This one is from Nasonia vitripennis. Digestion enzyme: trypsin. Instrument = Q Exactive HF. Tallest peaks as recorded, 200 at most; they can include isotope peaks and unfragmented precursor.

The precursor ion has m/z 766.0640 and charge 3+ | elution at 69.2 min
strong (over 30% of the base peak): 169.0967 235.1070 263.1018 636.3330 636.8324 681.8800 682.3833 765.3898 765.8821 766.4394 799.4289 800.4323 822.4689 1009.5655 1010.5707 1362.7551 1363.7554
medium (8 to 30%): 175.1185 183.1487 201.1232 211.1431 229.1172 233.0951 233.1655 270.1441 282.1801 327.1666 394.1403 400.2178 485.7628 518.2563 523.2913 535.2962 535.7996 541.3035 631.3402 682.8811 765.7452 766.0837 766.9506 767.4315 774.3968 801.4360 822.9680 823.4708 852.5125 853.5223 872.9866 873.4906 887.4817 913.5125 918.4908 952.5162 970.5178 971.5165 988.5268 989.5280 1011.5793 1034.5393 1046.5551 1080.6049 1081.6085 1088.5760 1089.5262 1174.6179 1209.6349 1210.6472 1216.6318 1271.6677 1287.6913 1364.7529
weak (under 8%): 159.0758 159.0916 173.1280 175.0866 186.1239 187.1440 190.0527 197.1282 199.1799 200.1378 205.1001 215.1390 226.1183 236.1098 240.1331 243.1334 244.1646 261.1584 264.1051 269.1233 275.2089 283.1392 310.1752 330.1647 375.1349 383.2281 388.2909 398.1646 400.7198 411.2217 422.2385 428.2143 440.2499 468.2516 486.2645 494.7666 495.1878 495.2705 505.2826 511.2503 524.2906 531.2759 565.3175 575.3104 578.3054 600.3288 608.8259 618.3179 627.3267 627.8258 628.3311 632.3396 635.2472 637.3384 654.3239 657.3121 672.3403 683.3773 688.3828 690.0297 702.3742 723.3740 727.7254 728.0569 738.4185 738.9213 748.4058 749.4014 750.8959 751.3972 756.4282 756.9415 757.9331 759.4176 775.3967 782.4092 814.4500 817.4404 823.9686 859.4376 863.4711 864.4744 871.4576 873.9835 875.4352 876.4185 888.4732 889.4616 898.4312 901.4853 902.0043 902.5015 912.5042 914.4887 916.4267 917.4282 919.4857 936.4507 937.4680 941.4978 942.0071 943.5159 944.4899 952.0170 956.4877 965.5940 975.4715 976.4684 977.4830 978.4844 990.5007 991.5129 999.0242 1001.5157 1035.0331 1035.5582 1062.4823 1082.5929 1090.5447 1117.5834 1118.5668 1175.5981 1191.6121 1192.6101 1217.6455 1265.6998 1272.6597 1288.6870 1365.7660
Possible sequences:
1. DFMTGTPAIPGNELPMHVIKK [very likely]
Modifications: none
Formula: C103H166N26O29S2
Mass error: -2.3 ppm
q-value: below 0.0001
Fragment annotation: 275.21 -> y2 | 388.29 -> y3 | 852.51 -> y7 | 965.59 -> y8 | 1265.70 -> y11 | 1362.76 -> y12 | 681.88 -> y12++ | 738.42 -> y13++ | 822.47 -> y15++ | 872.99 -> y16++ | 901.49 -> y17++ | 952.02 -> y18++ | 727.73 -> y20+++ | 263.10 -> b2 | 394.14 -> b3 | 495.19 -> b4 | 943.52 -> y18-NH3++ | 635.25 -> b6-H2O | 916.43 -> b9-H2O | 235.11 -> a2 | 269.12 -> int PGN | 270.14 -> int TPA | 282.18 -> int PAI | 327.17 -> int GTPA | 383.23 -> int TPAI | 398.16 -> int PGNE | 511.25 -> int PGNEL | 236.11 -> a2 iso1 | 264.11 -> b2 iso1 | 682.38 -> y12++ iso1 | 682.88 -> y12++ iso2 | 683.38 -> y12++ iso3 | 728.06 -> y20+++ iso1 | 738.92 -> y13++ iso1 | 822.97 -> y15++ iso1 | 823.47 -> y15++ iso2 | 823.97 -> y15++ iso3 | 853.52 -> y7 iso1 | 873.49 -> y16++ iso1 | 917.43 -> b9-H2O iso1 | 952.52 -> y18++ iso1 | 1363.76 -> y12 iso1 | 1364.75 -> y12 iso2 | 1365.77 -> y12 iso3
Likely also present: SSLSKDGVLTVEAPLPALGQGEK (3+), giving 518.26 -> y5 | 631.34 -> y6 | 702.37 -> y7 | 774.40 -> b8 | 799.43 -> y8 | 887.48 -> b9 | 988.53 -> b10 | 1009.57 -> y10 | 1080.60 -> y11 | 1216.63 -> b12